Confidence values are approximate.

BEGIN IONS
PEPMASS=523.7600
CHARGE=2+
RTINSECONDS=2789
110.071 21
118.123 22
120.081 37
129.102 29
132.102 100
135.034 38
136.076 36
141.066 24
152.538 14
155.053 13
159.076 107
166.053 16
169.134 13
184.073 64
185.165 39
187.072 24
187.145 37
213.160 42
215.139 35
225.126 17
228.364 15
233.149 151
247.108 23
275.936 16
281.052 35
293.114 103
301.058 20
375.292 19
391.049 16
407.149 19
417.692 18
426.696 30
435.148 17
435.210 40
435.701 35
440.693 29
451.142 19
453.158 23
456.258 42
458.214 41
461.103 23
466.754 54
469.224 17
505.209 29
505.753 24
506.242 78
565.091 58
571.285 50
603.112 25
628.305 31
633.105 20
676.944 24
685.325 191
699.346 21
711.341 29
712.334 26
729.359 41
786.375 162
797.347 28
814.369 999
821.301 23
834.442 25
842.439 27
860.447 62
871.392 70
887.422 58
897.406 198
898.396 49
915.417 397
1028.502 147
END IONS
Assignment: DALRDNETL
Probability: 0.99
Lower-ranked matches: none
Modifications: none
Formula: C42H71N13O18
Calculated mass: 1045.5040 Da
Precursor error: +1.4 ppm
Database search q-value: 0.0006
Protein's organism: Homo sapiens
Neutral mass: 1045.505 Da
Stretches of unproven order: D1-A2, L3-R4
Peaks accounted for: 132.102 (y_1) | 159.076 (a_2) | 187.072 (b_2) | 215.139 (y_2-H2O) | 233.149 (y_2) | 456.258 (b_4) | 458.214 (b_8²⁺) | 571.285 (b_5) | 685.325 (b_6) | 729.359 (y_6-H2O) | 786.375 (a_7) | 797.347 (b_7-NH3) | 814.369 (b_7) | 842.439 (y_7-H2O) | 860.447 (y_7) | 887.422 (a_8) | 897.406 (b_8-H2O) | 898.396 (b_8-NH3) | 915.417 (b_8)

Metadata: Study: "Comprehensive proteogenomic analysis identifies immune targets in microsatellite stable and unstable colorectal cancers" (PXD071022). The biological material was derived from Homo sapiens. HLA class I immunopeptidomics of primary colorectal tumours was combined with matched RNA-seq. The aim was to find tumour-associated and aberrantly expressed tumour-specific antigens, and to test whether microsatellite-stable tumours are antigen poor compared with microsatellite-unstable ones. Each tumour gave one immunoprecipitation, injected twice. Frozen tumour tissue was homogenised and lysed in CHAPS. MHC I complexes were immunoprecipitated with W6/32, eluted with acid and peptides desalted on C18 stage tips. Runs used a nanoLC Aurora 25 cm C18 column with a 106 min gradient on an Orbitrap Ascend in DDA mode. Conditions of this sample: material: primary tumor tissue (rectum); clinical group: rectum adenocarcinoma; extract: HLA class I peptides (W6/32 immunoprecipitation). Undigested sample; no protease applied. Instrument of acquisition: Orbitrap Ascend.